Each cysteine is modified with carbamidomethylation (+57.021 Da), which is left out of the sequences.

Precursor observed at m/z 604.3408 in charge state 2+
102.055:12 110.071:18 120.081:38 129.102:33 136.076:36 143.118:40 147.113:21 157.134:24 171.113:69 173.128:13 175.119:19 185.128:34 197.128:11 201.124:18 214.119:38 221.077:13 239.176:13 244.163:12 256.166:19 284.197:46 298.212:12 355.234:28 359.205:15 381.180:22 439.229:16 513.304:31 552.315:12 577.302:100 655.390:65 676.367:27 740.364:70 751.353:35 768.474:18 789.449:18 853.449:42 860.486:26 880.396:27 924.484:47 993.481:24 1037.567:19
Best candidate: VALALYPVSM[Oxidation]K
Match confidence: secure
Elemental formula: C56H94N12O15S
Cleavages seen: 7 of 10
Measured neutral mass: 1206.667 Da
Fragment annotation: 129.102 is y1-H2O | 136.076 is Y immonium | 143.118 is a2 | 147.113 is y1 | 157.134 is internal AL-CO | 171.113 is b2 | 185.128 is internal AL | 197.128 is internal PV | 256.166 is internal ALA | 284.197 is b3 | 298.212 is internal LAL | 355.234 is b4 | 381.180 is y3 | 513.304 is y5-CH4SO | 577.302 is y5 | 676.367 is y6-CH4SO | 740.364 is y6 | 789.449 is y7-CH4SO | 853.449 is y7 | 860.486 is y8-CH4SO | 924.484 is y8 | 1037.567 is y9
Probable co-eluting peptide: VNLEFNMPSR, charge 2, m/z 603.80; its peaks: 175.119 is y1 | 214.119 is b2 | 359.205 is y3 | 751.353 is y6 | 880.396 is y7 | 993.481 is y8

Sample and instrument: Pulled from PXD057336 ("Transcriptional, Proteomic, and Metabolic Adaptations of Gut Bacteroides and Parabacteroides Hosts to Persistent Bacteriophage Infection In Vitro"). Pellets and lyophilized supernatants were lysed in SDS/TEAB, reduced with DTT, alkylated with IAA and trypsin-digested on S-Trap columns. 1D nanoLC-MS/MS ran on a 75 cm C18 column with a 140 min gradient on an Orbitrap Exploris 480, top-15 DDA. Protein cleavage by trypsin. For these measurements the instrument was Orbitrap Exploris 480 and fragmentation was done by HCD.